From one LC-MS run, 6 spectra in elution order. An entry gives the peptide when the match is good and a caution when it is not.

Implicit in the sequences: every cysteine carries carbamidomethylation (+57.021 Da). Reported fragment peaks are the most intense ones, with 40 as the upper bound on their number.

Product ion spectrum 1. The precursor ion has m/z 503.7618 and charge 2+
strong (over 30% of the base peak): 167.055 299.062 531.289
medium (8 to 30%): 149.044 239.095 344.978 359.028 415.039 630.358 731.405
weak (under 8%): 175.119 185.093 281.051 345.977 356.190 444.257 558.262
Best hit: no reliable match

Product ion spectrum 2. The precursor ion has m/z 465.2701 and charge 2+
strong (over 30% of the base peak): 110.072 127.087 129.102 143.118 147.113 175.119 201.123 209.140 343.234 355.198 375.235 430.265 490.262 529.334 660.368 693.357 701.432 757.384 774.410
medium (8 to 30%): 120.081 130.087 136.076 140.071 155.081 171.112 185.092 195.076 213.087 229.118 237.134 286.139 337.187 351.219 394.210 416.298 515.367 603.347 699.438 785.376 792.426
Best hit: ETGIVSPVK
Confidence: 0.95
Monoisotopic mass: 928.5229 Da | Error: +2.9 ppm
Annotation:
mz,ion
147.113,y1 +K
343.234,y3 +PV
430.265,y4 +S
529.334,y5 +V
699.438,y7 +GI
129.102,y1-18
130.087,y1-17
213.087,b2-18

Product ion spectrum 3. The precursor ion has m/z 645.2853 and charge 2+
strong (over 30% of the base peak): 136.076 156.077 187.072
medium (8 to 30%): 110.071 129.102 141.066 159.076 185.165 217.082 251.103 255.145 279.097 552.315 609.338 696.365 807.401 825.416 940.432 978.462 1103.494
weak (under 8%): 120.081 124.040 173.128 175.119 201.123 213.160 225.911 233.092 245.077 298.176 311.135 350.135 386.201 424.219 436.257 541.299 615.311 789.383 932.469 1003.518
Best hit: unidentified

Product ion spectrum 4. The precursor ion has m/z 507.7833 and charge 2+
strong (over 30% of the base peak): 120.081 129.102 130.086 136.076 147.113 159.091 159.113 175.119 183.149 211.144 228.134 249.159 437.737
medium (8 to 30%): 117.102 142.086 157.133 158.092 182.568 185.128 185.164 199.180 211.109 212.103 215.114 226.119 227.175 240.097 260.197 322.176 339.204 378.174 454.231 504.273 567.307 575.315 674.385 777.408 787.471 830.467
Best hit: no confident match

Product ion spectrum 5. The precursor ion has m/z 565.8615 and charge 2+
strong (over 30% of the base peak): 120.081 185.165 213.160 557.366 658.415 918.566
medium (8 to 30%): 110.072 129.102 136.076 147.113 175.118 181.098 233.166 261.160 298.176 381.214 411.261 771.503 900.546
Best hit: LVFLTPTVIK
Confidence: 0.95
Monoisotopic mass: 1129.7111 Da | Error: -2.3 ppm
Annotation:
mz,ion
147.113,y1 +K
557.366,y5
658.415,y6 +T
771.503,y7 +L
918.566,y8 +F
213.160,b2 +LV
129.102,y1-18
185.165,a2
233.166,int(FL-28)
261.160,int(FL)
298.176,int(PTV)
411.261,int(PTVI)
120.081,imm F

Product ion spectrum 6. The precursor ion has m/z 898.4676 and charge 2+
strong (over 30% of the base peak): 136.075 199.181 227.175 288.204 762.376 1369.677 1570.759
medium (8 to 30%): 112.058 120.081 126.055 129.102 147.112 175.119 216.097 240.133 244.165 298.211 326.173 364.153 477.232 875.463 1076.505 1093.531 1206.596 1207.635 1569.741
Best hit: no confident match

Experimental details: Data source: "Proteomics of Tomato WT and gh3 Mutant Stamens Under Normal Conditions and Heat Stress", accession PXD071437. The sample was obtained from Solanum lycopersicum. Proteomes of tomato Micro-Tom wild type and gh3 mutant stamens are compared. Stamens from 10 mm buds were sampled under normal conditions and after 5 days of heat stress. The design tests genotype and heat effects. Conditions of this sample: strain: Micro-Tom; material: stamens from 10 mm floral buds. Digestion protease: trypsin. Spectra from Q Exactive.